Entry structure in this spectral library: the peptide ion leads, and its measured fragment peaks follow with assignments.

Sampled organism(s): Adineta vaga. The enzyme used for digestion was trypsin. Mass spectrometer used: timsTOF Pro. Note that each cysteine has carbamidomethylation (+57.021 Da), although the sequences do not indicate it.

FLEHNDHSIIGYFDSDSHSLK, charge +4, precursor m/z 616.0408
[
(217.081,7)
(272.177,7)
(285.085,12)
(300.171,20)
(385.259,7)
(403.180,9)
(407.211,10)
(415.202,38)
(419.198,9) <y11^3>
(433.202,23)
(444.717,8) <y8^2>
(445.209,7)
(447.203,12) <b7^2>
(464.250,17)
(490.718,27) <b8^2>
(495.269,18)
(509.239,15) <y9-H2O^2>
(514.191,10)
(521.268,32)
(522.229,8)
(538.332,8)
(538.750,8) <b9-NH3^2>
(547.253,17) <b9^2>
(547.765,12)
(560.321,8)
(561.289,9)
(571.325,28) <y5>
(599.252,7)
(601.213,8)
(603.802,9) <b10^2>
(606.797,7)
(607.806,8)
(607.819,8)
(620.337,31)
(627.261,8)
(628.787,16)
(632.314,13) <b11^2>
(632.814,18) <b11^2 isotope>
(641.304,10) <b5>
(686.345,17) <y6>
(702.260,10)
(704.405,10)
(707.366,89)
(719.369,9)
(720.277,8)
(728.353,9)
(734.380,19)
(773.384,24) <y7>
(776.391,14)
(820.452,53)
(838.445,8)
(862.442,13)
(872.367,8)
(888.407,39) <y8>
(911.366,7)
(917.469,9)
(935.480,100)
(936.463,10)
(962.435,8) <b8-H2O>
(980.420,7) <b8>
(989.529,12)
(1019.379,8)
(1121.554,21)
(1255.560,7) <y11>
]
Confidence in the match: very strong, 99%

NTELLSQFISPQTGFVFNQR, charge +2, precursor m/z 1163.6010
[
(345.139,20) <b3>
(397.283,38)
(402.250,16)
(417.218,25) <y3>
(430.231,16) <a4>
(458.224,80) <b4>
(482.335,11)
(482.366,10)
(501.319,18)
(506.259,9)
(510.369,45)
(553.303,8) <b5-H2O>
(554.305,9)
(564.291,70) <y4>
(571.311,72) <b5>
(581.402,36)
(640.328,18) <b6-H2O>
(655.313,12)
(658.339,33) <b6>
(663.357,49) <y5>
(673.324,20)
(675.359,11)
(701.429,12)
(768.390,60) <b7-H2O>
(786.395,36) <b7>
(810.426,17) <y6>
(815.476,40)
(820.381,15)
(867.444,32) <y7>
(879.446,10)
(898.435,8)
(914.547,14)
(916.434,31) <b8-NH3>
(933.466,85) <b8>
(934.987,12) <y16^2>
(937.299,10)
(968.491,10) <y8>
(969.497,13)
(992.024,15)
(992.544,8)
(1013.614,11)
(1018.559,11) <a9>
(1019.557,20)
(1023.028,20)
(1046.542,100) <b9>
(1047.560,43)
(1048.550,28)
(1056.045,19) <y18^2>
(1116.565,23) <b10-NH3>
(1133.587,49) <b10>
(1154.041,9)
(1154.589,22) <precursor-H2O^2>
(1155.108,15)
(1155.588,50)
(1165.524,15)
(1165.637,21)
(1165.902,10)
(1165.989,9)
(1166.066,19)
(1193.603,83) <y10>
(1229.687,15)
(1230.676,9)
(1280.630,71) <y11>
(1394.731,15)
]
Confidence in the match: very strong, 99%

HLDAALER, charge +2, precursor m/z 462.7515
[
(223.156,4) <a2>
(237.144,2)
(251.150,3) <b2>
(257.049,3)
(258.109,2) <DAA internal>
(269.121,5)
(285.136,2)
(288.138,2)
(300.156,4) <LDA internal>
(304.158,3) <y2>
(324.167,5)
(325.186,2)
(348.171,3) <b3-H2O>
(355.118,2)
(358.222,2)
(366.175,3) <b3>
(366.232,2)
(368.193,2)
(370.209,5)
(371.193,6) <LDAA internal>
(385.133,3)
(393.251,2)
(395.140,2)
(400.219,2) <y3-NH3>
(401.211,2)
(417.245,3) <y3>
(431.713,2)
(437.216,2) <b4>
(456.206,2)
(480.255,4) <a5>
(484.198,6)
(488.284,8) <y4>
(500.231,3)
(508.251,5) <b5>
(514.189,3)
(530.308,2)
(542.297,2) <y5-NH3>
(559.322,45) <y5>
(559.426,2)
(560.299,2)
(560.338,2)
(599.332,2)
(607.311,3)
(608.299,3)
(613.331,3)
(617.342,7)
(621.335,4) <b6>
(625.315,2)
(649.274,2)
(653.308,6)
(657.320,5) <y6-NH3>
(674.348,100) <y6>
(684.332,3)
(685.358,2)
(687.384,5)
(750.369,2) <b7>
(754.352,2)
(770.406,5) <y7-NH3>
(777.368,8)
(778.371,9)
(787.383,2)
(787.433,73) <y7>
(797.415,3)
(813.445,5)
]
Confidence in the match: very strong, 99%

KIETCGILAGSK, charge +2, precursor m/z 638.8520
[
(219.114,5)
(276.135,19)
(288.118,5)
(291.167,7) <y3>
(341.146,8)
(353.221,7) <b3-H2O>
(359.156,10)
(362.207,12) <y4>
(377.183,7)
(387.713,5)
(401.202,6)
(404.226,19)
(405.179,9)
(475.289,18) <y5>
(488.219,12)
(506.226,10)
(515.259,5)
(522.261,12)
(533.268,46)
(561.235,9)
(566.781,7)
(571.774,7)
(577.298,5)
(583.279,5)
(591.315,7)
(601.298,12)
(621.333,5)
(622.763,5)
(626.293,5)
(629.332,7)
(629.843,24) <precursor-H2O^2>
(630.343,29) <precursor-NH3^2>
(630.778,5)
(631.312,7)
(632.307,5) <b5>
(643.311,6)
(644.300,15)
(645.393,19) <y7>
(661.327,100)
(674.324,9)
(691.338,7)
(720.355,11)
(757.384,7)
(774.412,53)
(791.275,12)
(802.412,18) <b7>
(805.423,27) <y8>
(857.444,6)
(858.423,5)
(875.457,79)
(904.360,7)
(906.471,30) <y9>
(915.497,7) <b8>
(926.414,5)
(934.482,5)
(986.513,12)
(1004.498,16)
(1017.506,11) <y10-H2O>
(1034.522,9)
(1035.513,60) <y10>
(1043.531,13)
(1061.521,67)
(1132.557,19)
(1148.599,19) <y11>
]
Confidence in the match: very strong, 99%

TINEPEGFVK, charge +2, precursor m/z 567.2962
[
(197.166,4)
(215.142,8) <b2>
(250.185,3)
(284.124,4) <PEG internal>
(310.175,8)
(329.182,10) <b3>
(393.254,8) <y3>
(403.198,6)
(411.190,4)
(417.220,8)
(431.194,14) <PEGF internal>
(431.206,4)
(442.718,7)
(450.272,19) <y4>
(454.232,4) <INEP internal>
(467.256,4)
(480.727,4)
(502.266,6)
(510.183,4)
(527.219,4)
(530.260,9) <PEGFV internal>
(539.750,4)
(548.290,6)
(559.293,4)
(561.302,5) <y5-H2O>
(579.313,6) <y5>
(589.293,4)
(594.801,5)
(607.296,12)
(609.393,4)
(630.264,4)
(644.300,4)
(657.254,8)
(674.277,12)
(676.336,4)
(676.369,98) <y6>
(699.840,5)
(706.366,27)
(723.414,12)
(724.418,32)
(726.418,4)
(734.858,11)
(768.371,4)
(773.351,7)
(785.374,5)
(785.876,7)
(787.400,6) <y7-H2O>
(794.491,4)
(805.410,20) <y7>
(823.471,5)
(823.495,13)
(843.423,10)
(901.447,5) <y8-H2O>
(902.430,22) <y8-NH3>
(903.422,5)
(919.451,100) <y8>
(920.393,4)
(920.425,5)
(922.440,4)
(930.421,4)
(959.558,4)
(986.546,4)
(1007.490,4)
(1032.534,5) <y9>
]
Confidence in the match: very strong, 99%

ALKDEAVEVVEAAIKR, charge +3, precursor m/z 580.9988
[
(272.119,3)
(286.188,3) <y2-NH3>
(316.115,5) <DEA internal>
(344.214,3) <y6^2>
(344.719,4)
(364.205,3) <b7^2>
(373.171,3) <KDE internal>
(393.747,5) <y7^2>
(398.206,2)
(415.186,5) <DEAV internal>
(416.297,13) <y3>
(428.256,3) <b4>
(428.728,6) <b8^2>
(444.210,4) <KDEA internal>
(478.261,5) <b9^2>
(485.204,2)
(487.334,20) <y4>
(487.357,4)
(498.798,3) <y9-H2O^2>
(499.294,5) <y9-NH3^2>
(507.800,8) <y9^2>
(519.627,5) <y14^3>
(543.279,11)
(544.230,3)
(557.294,12) <b5>
(557.337,2) <y10^2>
(557.991,2)
(558.290,4)
(558.375,49) <y5>
(592.852,4) <y11^2>
(600.337,2) <a6>
(610.318,5) <b6-H2O>
(628.330,29) <b6>
(643.296,7)
(656.357,3)
(657.366,4) <y12^2>
(658.381,3)
(669.399,9) <y6-H2O>
(672.322,15)
(687.416,100) <y6>
(700.410,3)
(709.394,2) <b7-H2O>
(714.885,4) <y13^2>
(714.901,5)
(715.394,6)
(727.397,28) <b7>
(739.366,3)
(757.370,6)
(758.385,2)
(768.470,5) <y7-H2O>
(770.466,3)
(771.388,12)
(778.936,18) <y14^2>
(785.409,4)
(786.401,3)
(786.483,63) <y7>
(828.447,2) <a8>
(838.434,5) <b8-H2O>
(856.442,53) <b8>
(885.550,22) <y8>
(928.530,2)
(955.515,20) <b9>
(997.572,2) <y9-NH3>
(1014.594,16) <y9>
]
Confidence in the match: very strong, 99%